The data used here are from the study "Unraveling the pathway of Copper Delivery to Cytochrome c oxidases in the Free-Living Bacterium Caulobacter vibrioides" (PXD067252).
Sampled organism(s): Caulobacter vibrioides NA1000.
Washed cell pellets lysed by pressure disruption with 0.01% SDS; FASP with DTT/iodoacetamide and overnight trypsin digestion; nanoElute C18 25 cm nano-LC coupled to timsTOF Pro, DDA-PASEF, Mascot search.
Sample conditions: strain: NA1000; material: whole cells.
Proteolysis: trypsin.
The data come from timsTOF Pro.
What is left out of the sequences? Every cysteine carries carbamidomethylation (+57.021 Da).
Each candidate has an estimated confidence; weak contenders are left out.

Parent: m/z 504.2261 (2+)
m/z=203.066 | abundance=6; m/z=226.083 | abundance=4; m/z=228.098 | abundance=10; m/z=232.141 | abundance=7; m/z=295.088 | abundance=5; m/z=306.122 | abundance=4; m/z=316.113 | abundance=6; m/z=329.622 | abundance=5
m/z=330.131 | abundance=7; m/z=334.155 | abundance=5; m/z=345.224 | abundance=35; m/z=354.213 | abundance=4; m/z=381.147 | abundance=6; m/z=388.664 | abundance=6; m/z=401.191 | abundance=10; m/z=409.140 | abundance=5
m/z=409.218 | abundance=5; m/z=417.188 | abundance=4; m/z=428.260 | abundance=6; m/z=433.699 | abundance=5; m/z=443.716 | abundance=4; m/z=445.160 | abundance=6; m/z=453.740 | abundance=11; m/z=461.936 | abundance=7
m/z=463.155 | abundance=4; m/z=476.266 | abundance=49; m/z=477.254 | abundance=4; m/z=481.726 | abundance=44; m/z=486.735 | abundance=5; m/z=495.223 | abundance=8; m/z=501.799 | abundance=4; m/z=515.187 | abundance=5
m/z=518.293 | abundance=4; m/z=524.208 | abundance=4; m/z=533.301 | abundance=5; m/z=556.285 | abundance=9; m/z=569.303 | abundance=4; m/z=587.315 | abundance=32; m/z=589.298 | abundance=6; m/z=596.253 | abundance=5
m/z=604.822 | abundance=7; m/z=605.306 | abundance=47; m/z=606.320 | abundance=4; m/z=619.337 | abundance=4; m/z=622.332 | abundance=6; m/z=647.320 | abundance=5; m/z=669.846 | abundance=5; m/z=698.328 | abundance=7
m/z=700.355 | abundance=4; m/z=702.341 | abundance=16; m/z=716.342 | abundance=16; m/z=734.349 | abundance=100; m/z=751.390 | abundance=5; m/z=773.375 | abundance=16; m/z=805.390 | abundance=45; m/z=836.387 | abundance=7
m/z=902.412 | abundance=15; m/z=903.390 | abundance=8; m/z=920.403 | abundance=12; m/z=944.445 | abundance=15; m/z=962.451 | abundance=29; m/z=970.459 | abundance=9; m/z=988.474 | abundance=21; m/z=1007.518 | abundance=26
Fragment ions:
| m/z | ion |
|---|---|
| 232.141 | y2 +GR |
| 345.224 | y3 +L |
| 476.266 | y4 +M |
| 605.306 | y5 +E |
| 734.349 | y6 +E |
| 805.390 | y7 +A |
| 920.403 | y8 +N(+0.98) |
| 203.066 | b2 +SN(+0.98) |
| 716.342 | y6-H2O |
| 902.412 | y8-H2O |
| 903.390 | y8-NH3 |
| 495.223 | precursor-H2O++ |
| 316.113 | int N(+0.98)AE |
| 330.131 | int AEE |
Proposed peptides:
1) SN(+0.98)AEEMLGR (confidence 98%)
Mods: deamidation on N2
Calculated monoisotopic mass: 1006.4390 Da
Error: -1.3 ppm
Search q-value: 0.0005
Protein's organism: Caulobacter vibrioides
Observed mass: 1006.438 Da
Order not fixed by the main ion series: G8-R9